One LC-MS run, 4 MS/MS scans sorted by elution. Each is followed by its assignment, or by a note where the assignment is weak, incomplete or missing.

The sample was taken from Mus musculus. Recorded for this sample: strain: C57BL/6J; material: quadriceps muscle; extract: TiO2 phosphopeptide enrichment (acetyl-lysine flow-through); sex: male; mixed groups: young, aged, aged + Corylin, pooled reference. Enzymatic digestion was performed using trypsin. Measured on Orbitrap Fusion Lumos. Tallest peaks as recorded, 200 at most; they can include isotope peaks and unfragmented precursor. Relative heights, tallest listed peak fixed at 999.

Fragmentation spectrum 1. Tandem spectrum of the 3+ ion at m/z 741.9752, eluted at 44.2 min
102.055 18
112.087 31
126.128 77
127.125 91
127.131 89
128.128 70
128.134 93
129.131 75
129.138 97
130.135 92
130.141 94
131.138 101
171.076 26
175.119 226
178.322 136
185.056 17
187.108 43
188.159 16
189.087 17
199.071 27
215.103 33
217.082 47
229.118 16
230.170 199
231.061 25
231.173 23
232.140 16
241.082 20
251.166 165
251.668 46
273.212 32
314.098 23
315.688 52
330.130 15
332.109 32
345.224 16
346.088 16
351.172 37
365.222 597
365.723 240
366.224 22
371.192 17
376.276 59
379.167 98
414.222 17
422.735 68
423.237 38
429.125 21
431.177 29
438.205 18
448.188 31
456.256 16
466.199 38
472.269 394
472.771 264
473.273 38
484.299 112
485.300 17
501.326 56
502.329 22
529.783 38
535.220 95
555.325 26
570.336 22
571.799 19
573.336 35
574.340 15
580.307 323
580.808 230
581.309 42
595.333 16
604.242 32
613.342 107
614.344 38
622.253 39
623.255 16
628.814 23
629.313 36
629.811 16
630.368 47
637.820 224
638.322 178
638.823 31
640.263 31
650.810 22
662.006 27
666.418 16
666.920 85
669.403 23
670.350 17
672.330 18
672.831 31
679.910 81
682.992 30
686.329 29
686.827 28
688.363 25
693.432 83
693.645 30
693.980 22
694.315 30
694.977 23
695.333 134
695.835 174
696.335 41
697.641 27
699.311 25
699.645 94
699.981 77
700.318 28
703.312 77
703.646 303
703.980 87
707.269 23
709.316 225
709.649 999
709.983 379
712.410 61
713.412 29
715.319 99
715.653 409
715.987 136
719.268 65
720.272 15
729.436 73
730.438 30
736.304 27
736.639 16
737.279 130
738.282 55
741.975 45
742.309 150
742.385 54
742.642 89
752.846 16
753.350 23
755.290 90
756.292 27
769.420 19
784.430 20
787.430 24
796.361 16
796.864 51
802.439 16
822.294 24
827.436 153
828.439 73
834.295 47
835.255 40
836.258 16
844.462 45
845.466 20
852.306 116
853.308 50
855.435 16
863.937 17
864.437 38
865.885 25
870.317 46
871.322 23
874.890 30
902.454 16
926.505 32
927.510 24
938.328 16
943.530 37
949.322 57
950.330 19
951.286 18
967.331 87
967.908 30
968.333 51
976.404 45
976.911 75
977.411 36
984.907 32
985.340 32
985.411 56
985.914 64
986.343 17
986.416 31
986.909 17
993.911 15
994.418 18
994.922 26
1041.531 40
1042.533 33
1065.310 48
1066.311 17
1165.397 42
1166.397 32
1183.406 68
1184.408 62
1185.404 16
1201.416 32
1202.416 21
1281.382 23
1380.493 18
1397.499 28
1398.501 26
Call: [TMT6plex]-C[Methylthio]SS[Phospho]SDDDTDVDVEGLRR
Probability correct: 0.65
Could also be: [TMT6plex]-C[Methylthio]SSS[Phospho]DDDTDVDVEGLRR 0.30
Fragment ions (first sequence): 102.055 [imm. E]; 112.087 [imm. R-NH3]; 126.128 [tag reporter]; 127.125 [tag reporter]; 127.131 [tag reporter]; 128.128 [tag reporter]; 128.134 [tag reporter]; 129.131 [tag reporter]; 129.138 [tag reporter]; 130.135 [tag reporter]; 130.141 [tag reporter]; 131.138 [tag reporter]; 175.119 [y1]; 187.108 [internal DV-CO]; 189.087 [internal DT-CO]; 199.071 [internal DT-H2O]; 215.103 [internal DV]; 217.082 [internal DT]; 229.118 [internal VE]; 230.170 [intact tag]; 231.061 [internal DD]; 231.173 [intact tag M+1]; 251.166 [y4++]; 251.668 [y4++ M+1]; 314.098 [internal DDT-H2O]; 315.688 [y5++]; 330.130 [internal DVD]; 332.109 [internal DDT]; 346.088 [internal DDD]; 351.172 [a1]; 365.222 [y6++]; 365.723 [y6++ M+1]; 366.224 [y6++ M+2]; 379.167 [b1]; 414.222 [y7-NH3++]; 422.735 [y7++]; 423.237 [y7++ M+1]; 431.177 [internal DTDV]; 438.205 [a2]; 448.188 [b2-H2O]; 456.256 [internal EGLR]; 466.199 [b2]; 472.269 [y8++]; 472.771 [y8++ M+1]; 473.273 [y8++ M+2]; 484.299 [y4-NH3]; 485.300 [y4-NH3 M+1]; 501.326 [y4]; 502.329 [y4 M+1]; 529.783 [y9++]; 535.220 [b3-H3PO4]; 571.799 [y10-NH3++]; 580.307 [y10++]; 580.808 [y10++ M+1]; 581.309 [y10++ M+2]; 613.342 [y5-NH3]; 614.344 [y5-NH3 M+1]; 622.253 [b4-H3PO4]; 623.255 [b4-H3PO4 M+1]; 628.814 [y11-H2O++]; 629.313 [y11-NH3++]; 629.811 [y11-NH3++ M+1]; 630.368 [y5]; 637.820 [y11++]; 638.322 [y11++ M+1]; 638.823 [y11++ M+2]; 686.329 [y12-H2O++]; 686.827 [y12-H2O++ M+1]; 695.333 [y12++]; 695.835 [y12++ M+1]; 696.335 [y12++ M+2]; 709.316 [p-H3PO4+++]; 712.410 [y6-NH3]; 713.412 [y6-NH3 M+1]; 729.436 [y6]; 730.438 [y6 M+1]; 736.304 [p-NH3+++]; 736.639 [p-NH3+++ M+1]; 737.279 [b5-H3PO4]; 738.282 [b5-H3PO4 M+1]; 741.975 [p+++]; 752.846 [y13++]; 753.350 [y13++ M+1]; 796.361 [y14++]; 827.436 [y7-NH3]; 828.439 [y7-NH3 M+1]; 835.255 [b5]; 836.258 [b5 M+1]; 844.462 [y7]; 845.466 [y7 M+1]; 852.306 [b6-H3PO4]; 853.308 [b6-H3PO4 M+1]; 926.505 [y8-NH3]; 927.510 [y8-NH3 M+1]; 943.530 [y8]; 967.331 [b7-H3PO4]; 968.333 [b7-H3PO4 M+1]; 1041.531 [y9-NH3]; 1042.533 [y9-NH3 M+1]; 1065.310 [b7]; 1066.311 [b7 M+1]; 1183.406 [b9-H3PO4]; 1184.408 [b9-H3PO4 M+1]; 1185.404 [b9-H3PO4 M+2]; 1281.382 [b9]; 1397.499 [b11-H3PO4]; 1398.501 [b11-H3PO4 M+1]

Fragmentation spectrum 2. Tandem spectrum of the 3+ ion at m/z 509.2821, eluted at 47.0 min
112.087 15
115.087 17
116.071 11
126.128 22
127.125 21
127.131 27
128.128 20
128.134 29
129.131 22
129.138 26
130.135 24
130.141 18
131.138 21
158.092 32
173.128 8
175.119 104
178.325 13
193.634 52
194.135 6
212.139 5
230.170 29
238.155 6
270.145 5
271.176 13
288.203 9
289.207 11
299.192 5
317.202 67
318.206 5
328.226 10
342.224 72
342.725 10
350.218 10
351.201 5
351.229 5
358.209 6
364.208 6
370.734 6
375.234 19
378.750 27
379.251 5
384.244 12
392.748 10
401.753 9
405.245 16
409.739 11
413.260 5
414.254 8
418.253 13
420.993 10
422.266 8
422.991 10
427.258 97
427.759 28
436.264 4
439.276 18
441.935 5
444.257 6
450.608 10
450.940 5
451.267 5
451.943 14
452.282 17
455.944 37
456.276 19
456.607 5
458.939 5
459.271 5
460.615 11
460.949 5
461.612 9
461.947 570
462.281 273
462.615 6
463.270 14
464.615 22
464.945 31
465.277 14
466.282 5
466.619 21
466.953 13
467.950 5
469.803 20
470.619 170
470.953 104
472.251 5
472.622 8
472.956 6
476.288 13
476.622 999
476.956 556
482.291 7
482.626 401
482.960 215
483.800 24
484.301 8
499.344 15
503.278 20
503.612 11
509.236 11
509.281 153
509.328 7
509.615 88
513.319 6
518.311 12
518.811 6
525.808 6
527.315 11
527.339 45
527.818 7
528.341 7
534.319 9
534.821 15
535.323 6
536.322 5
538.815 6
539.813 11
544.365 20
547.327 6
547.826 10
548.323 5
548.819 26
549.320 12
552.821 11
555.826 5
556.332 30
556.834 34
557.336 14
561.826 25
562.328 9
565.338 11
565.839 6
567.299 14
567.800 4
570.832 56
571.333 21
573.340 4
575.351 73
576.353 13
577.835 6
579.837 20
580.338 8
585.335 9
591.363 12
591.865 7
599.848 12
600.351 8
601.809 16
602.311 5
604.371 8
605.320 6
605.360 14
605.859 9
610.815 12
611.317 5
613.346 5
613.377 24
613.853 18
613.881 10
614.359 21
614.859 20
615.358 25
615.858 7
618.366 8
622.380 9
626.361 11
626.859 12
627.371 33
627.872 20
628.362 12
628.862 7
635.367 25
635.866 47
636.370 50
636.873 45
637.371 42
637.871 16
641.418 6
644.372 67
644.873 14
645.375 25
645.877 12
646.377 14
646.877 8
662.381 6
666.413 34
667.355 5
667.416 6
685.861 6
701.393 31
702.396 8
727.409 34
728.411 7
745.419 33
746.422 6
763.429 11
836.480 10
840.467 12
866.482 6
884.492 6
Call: [TMT6plex]-SPLRTS[Phospho]LSSLR
Probability correct: 0.98
Could also be: none found
Error: +1.1 ppm
Fragment ions: 112.087 [imm. R-NH3]; 126.128 [tag reporter]; 127.125 [tag reporter]; 127.131 [tag reporter]; 128.128 [tag reporter]; 128.134 [tag reporter]; 129.131 [tag reporter]; 129.138 [tag reporter]; 130.135 [tag reporter]; 130.141 [tag reporter]; 131.138 [tag reporter]; 158.092 [y1-NH3]; 175.119 [y1]; 230.170 [intact tag]; 271.176 [y2-NH3]; 288.203 [y2]; 289.207 [a1]; 317.202 [b1]; 318.206 [b1 M+1]; 342.224 [b4++]; 342.725 [b4++ M+1]; 358.209 [y3-NH3]; 375.234 [y3]; 392.748 [b5++]; 414.254 [b2]; 427.258 [b6-H3PO4++]; 427.759 [b6-H3PO4++ M+1]; 444.257 [y4-H2O]; 451.267 [y8-H3PO4++]; 476.622 [p-H3PO4+++]; 476.956 [p-H3PO4+++ M+1]; 483.800 [b7-H3PO4++]; 484.301 [b7-H3PO4++ M+1]; 499.344 [a3]; 503.278 [p-H2O+++]; 503.612 [p-H2O+++ M+1]; 509.281 [p+++]; 509.615 [p+++ M+1]; 527.315 [b8-H3PO4++]; 527.339 [b3]; 527.818 [b8-H3PO4++ M+1]; 528.341 [b3 M+1]; 556.332 [y10-H3PO4++]; 556.834 [y10-H3PO4++ M+1]; 557.336 [y10-H3PO4++ M+2]; 567.299 [b8-H2O++]; 567.800 [b8-H2O++ M+1]; 570.832 [b9-H3PO4++]; 571.333 [b9-H3PO4++ M+1]; 575.351 [y5]; 576.353 [y5 M+1]; 605.320 [y10++]; 610.815 [b9-H2O++]; 611.317 [b9-H2O++ M+1]; 627.371 [b10-H3PO4++]; 627.872 [b10-H3PO4++ M+1]; 644.372 [y6-H3PO4]; 645.375 [y6-H3PO4 M+1]; 646.377 [y6-H3PO4 M+2]; 666.413 [b4-NH3]; 667.355 [b10-H2O++]; 667.416 [b4-NH3 M+1]; 745.419 [y7-H3PO4]; 746.422 [y7-H3PO4 M+1]

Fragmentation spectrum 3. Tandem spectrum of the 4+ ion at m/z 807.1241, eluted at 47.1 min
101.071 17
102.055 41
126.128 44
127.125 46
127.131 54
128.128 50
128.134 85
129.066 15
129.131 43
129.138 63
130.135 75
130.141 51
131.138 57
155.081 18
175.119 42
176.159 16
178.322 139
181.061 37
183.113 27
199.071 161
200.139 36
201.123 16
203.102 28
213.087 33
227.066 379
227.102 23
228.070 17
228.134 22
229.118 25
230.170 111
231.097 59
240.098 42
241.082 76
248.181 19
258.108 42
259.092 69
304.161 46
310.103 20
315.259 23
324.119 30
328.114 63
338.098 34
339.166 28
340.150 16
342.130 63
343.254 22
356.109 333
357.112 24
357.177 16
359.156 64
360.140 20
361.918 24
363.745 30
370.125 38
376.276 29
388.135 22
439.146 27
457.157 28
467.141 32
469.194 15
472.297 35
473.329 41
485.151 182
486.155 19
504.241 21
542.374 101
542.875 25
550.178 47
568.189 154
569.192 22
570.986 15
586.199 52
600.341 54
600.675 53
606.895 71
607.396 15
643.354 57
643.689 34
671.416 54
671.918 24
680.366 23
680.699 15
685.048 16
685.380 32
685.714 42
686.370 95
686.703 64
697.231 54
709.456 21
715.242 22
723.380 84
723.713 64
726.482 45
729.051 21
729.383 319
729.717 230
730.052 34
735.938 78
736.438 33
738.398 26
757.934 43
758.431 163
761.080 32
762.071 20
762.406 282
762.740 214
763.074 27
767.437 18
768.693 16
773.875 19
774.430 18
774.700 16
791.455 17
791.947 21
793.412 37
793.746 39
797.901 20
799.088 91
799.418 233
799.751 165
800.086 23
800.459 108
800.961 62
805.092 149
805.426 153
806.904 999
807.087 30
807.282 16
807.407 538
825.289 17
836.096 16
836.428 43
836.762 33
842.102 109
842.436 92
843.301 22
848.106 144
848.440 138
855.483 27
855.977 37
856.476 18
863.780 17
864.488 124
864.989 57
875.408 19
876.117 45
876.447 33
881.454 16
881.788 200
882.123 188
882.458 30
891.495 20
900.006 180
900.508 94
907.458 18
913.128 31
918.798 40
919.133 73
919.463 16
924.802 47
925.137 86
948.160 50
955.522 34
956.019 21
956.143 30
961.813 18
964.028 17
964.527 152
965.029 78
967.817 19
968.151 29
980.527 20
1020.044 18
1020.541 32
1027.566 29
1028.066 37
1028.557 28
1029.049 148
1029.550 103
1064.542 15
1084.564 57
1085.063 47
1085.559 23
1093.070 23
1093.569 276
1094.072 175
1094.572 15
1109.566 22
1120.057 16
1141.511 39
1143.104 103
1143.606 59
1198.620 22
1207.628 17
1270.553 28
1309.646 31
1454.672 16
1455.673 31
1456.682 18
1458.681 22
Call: [Acetyl]-S[Phospho]DEETEQVEEEAQEEEEK[TMT6plex]PRPK[TMT6plex]
Probability correct: 0.99
Could also be: none found
Error: +0.7 ppm
Fragment ions: 101.071 [imm. Q]; 102.055 [imm. E]; 126.128 [tag reporter]; 127.125 [tag reporter]; 127.131 [tag reporter]; 128.128 [tag reporter]; 128.134 [tag reporter]; 129.131 [tag reporter]; 129.138 [tag reporter]; 130.135 [tag reporter]; 130.141 [tag reporter]; 131.138 [tag reporter]; 200.139 [internal QV-CO]; 201.123 [internal VE-CO]; 203.102 [internal ET-CO]; 213.087 [internal ET-H2O]; 227.066 [b2-H3PO4]; 228.070 [b2-H3PO4 M+1]; 228.134 [internal QV]; 229.118 [internal VE]; 230.170 [intact tag]; 231.097 [internal ET]; 240.098 [internal EQ-H2O]; 241.082 [internal EE-H2O]; 258.108 [internal EQ]; 259.092 [internal EE]; 339.166 [internal EQV-H2O]; 342.130 [internal EET-H2O]; 356.109 [b3-H3PO4]; 357.112 [b3-H3PO4 M+1]; 357.177 [internal EQV]; 359.156 [internal TEQ]; 360.140 [internal EET]; 361.918 [y5+++]; 363.745 [y4++]; 370.125 [internal EEE-H2O]; 376.276 [y1]; 388.135 [internal EEE]; 473.329 [y2]; 485.151 [b4-H3PO4]; 486.155 [b4-H3PO4 M+1]; 542.374 [y5++]; 542.875 [y5++ M+1]; 586.199 [b5-H3PO4]; 600.341 [y11+++]; 600.675 [y11+++ M+1]; 606.895 [y6++]; 607.396 [y6++ M+1]; 643.354 [y12+++]; 643.689 [y12+++ M+1]; 671.416 [y7++]; 671.918 [y7++ M+1]; 686.370 [y13+++]; 686.703 [y13+++ M+1]; 709.456 [y4-NH3]; 715.242 [b6-H3PO4]; 726.482 [y4]; 729.383 [y14+++]; 729.717 [y14+++ M+1]; 730.052 [y14+++ M+2]; 735.938 [y8++]; 736.438 [y8++ M+1]; 762.406 [y15+++]; 762.740 [y15+++ M+1]; 763.074 [y15+++ M+2]; 791.455 [y9-H2O++]; 791.947 [y9-NH3++]; 800.459 [y9++]; 800.961 [y9++ M+1]; 805.092 [y16+++]; 805.426 [y16+++ M+1]; 843.301 [b7-H3PO4]; 848.106 [y17+++]; 848.440 [y17+++ M+1]; 855.483 [y10-H2O++]; 855.977 [y10-NH3++]; 856.476 [y10-NH3++ M+1]; 864.488 [y10++]; 864.989 [y10++ M+1]; 881.788 [y18+++]; 882.123 [y18+++ M+1]; 882.458 [y18+++ M+2]; 891.495 [y11-NH3++]; 900.006 [y11++]; 900.508 [y11++ M+1]; 924.802 [y19+++]; 925.137 [y19+++ M+1]; 955.522 [y12-H2O++]; 956.019 [y12-H2O++ M+1]; 964.527 [y12++]; 965.029 [y12++ M+1]; 967.817 [y20+++]; 968.151 [y20+++ M+1]; 1020.044 [y13-H2O++]; 1020.541 [y13-NH3++]; 1029.049 [y13++]; 1029.550 [y13++ M+1]; 1084.564 [y14-H2O++]; 1085.063 [y14-H2O++ M+1]; 1085.559 [y14-H2O++ M+2]; 1093.569 [y14++]; 1094.072 [y14++ M+1]; 1094.572 [y14++ M+2]; 1143.104 [y15++]; 1143.606 [y15++ M+1]; 1198.620 [y16-NH3++]

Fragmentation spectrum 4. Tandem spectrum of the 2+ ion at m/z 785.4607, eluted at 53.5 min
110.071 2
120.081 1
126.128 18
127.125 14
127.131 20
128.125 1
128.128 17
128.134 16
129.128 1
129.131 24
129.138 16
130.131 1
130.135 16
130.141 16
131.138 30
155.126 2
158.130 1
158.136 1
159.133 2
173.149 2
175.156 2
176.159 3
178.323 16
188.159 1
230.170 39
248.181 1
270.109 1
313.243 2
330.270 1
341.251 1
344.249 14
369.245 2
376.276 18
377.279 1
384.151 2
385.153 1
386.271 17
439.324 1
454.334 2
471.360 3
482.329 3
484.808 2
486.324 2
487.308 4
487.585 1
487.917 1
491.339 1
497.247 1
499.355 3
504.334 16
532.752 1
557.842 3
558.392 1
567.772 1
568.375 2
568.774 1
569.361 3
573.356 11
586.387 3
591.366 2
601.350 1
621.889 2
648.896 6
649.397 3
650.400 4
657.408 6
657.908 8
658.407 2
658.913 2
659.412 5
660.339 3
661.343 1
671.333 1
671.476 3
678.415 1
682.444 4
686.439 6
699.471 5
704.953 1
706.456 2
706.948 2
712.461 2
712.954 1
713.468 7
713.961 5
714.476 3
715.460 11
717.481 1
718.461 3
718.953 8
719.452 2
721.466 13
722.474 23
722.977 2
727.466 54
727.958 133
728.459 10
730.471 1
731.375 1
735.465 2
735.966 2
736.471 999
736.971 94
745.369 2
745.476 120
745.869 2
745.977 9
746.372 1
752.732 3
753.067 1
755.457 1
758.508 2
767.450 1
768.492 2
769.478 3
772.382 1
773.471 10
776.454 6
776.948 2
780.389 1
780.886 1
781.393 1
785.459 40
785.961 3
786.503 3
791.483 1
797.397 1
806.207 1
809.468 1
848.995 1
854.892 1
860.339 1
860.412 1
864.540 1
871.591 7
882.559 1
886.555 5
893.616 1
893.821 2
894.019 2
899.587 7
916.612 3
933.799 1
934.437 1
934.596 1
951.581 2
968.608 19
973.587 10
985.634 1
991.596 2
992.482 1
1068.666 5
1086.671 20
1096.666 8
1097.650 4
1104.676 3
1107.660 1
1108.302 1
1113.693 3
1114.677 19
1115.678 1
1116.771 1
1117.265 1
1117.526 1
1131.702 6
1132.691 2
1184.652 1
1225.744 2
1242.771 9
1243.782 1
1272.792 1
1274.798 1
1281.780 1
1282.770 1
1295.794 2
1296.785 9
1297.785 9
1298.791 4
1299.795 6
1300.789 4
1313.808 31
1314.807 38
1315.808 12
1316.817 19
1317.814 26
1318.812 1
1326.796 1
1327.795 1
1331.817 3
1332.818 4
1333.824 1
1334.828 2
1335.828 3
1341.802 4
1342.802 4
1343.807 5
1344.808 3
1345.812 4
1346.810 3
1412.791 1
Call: [TMT6plex]-RLSLSLS[Phospho]QK[TMT6plex]
Probability correct: 0.60
Could also be: [TMT6plex]-RLSLS[Phospho]LSQK[TMT6plex] 0.30
Fragment ions (first sequence): 126.128 [tag reporter]; 127.125 [tag reporter]; 127.131 [tag reporter]; 128.125 [tag reporter]; 128.128 [tag reporter]; 128.134 [tag reporter]; 129.128 [tag reporter]; 129.131 [tag reporter]; 129.138 [tag reporter]; 130.131 [tag reporter]; 130.135 [tag reporter]; 130.141 [tag reporter]; 131.138 [tag reporter]; 230.170 [intact tag]; 376.276 [y1]; 377.279 [y1 M+1]; 386.271 [b1]; 471.360 [a2]; 482.329 [b2-NH3]; 484.808 [b7-H3PO4++]; 486.324 [y2-H2O]; 487.308 [y2-NH3]; 499.355 [b2]; 504.334 [y2]; 558.392 [a3]; 568.375 [b3-H2O]; 569.361 [b3-NH3]; 573.356 [y3-H3PO4]; 586.387 [b3]; 671.333 [y3]; 671.476 [a4]; 682.444 [b4-NH3]; 686.439 [y4-H3PO4]; 699.471 [b4]; 736.471 [p-H3PO4++]; 736.971 [p-H3PO4++ M+1]; 768.492 [b5-H2O]; 769.478 [b5-NH3]; 773.471 [y5-H3PO4]; 776.454 [p-H2O++]; 785.459 [p++]; 785.961 [p++ M+1]; 871.591 [a6]; 882.559 [b6-NH3]; 886.555 [y6-H3PO4]; 899.587 [b6]; 968.608 [b7-H3PO4]; 973.587 [y7-H3PO4]; 1086.671 [y8-H3PO4]; 1096.666 [b8-H3PO4]; 1184.652 [y8]